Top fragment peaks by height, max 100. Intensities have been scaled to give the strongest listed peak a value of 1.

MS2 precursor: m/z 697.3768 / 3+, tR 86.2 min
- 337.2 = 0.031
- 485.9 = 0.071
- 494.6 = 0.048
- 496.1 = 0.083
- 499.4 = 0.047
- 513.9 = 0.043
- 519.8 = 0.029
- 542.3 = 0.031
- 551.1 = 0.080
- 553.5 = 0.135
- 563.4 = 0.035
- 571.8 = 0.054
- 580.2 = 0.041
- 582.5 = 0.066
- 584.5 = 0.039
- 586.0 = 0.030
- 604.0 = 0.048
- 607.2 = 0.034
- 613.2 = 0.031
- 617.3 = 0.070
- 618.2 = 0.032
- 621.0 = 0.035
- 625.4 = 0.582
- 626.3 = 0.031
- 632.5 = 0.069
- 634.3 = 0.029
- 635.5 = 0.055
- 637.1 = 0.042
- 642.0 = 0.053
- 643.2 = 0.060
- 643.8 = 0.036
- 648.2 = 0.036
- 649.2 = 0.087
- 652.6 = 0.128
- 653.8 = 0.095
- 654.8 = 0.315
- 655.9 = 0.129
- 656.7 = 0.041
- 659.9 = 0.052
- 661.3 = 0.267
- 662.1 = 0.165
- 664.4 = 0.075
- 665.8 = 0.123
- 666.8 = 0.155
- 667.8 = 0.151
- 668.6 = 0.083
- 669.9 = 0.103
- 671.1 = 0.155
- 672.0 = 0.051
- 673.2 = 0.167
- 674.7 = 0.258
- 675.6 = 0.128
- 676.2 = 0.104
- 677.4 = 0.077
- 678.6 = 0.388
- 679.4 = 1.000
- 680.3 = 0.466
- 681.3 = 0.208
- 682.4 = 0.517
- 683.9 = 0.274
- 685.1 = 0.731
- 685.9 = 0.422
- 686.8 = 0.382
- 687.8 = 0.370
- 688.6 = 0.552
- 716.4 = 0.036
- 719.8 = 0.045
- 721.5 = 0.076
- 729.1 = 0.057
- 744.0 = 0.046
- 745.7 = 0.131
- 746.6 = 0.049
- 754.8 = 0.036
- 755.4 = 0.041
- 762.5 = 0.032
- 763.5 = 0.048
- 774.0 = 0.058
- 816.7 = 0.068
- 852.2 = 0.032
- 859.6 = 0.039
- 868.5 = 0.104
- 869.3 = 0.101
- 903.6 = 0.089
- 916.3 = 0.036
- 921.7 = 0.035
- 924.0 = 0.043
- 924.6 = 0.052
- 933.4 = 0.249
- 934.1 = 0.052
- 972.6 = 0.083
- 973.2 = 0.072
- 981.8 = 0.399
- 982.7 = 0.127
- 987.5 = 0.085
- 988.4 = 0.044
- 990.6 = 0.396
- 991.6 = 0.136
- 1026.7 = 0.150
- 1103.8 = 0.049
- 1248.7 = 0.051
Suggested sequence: KPEGAVYNQISSALEDLKK
Confidence: 0.99
Could also be: n/a
Modified residues: none | Calculated monoisotopic mass: 2089.1055 Da | Mass error: +1.5 ppm | Explained intensity: 16% | Organism: Saccharomyces cerevisiae | Residues whose order the peaks leave open: G4-Q9, S12-K19
Fragment matches: 337.2: b3-H2O+, 496.1: y9++, 551.1: b10++, 654.8: y18+++, 673.2: y12++ or b13++, 868.5: y16++, 903.6: y8+, 933.4: y17++, 981.8: y18++, 987.5: b9+, 988.4: b9+ iso1, 990.6: y9+, 991.6: y9+ iso1

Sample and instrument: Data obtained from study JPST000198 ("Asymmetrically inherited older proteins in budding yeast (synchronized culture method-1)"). The sample is from Saccharomyces cerevisiae. The study looks for older proteins that are asymmetrically kept by budding yeast mother cells during division. Cells were synchronized in G1 with alpha-factor mating pheromone, then grown through one cycle while newly made proteins were labelled with a stable isotope amino acid. Mother and daughter cells were then separated and analysed in three datasets, each split into fractions. Recorded for this sample: material: mother cells; treatment: alpha-factor synchronization; time: one cell cycle after G1 release; fraction: fraction 12. The protein sample was treated with trypsin for digestion. Spectra were acquired on LTQ Orbitrap. MS2 resolution: low (0.5 m/z tolerance).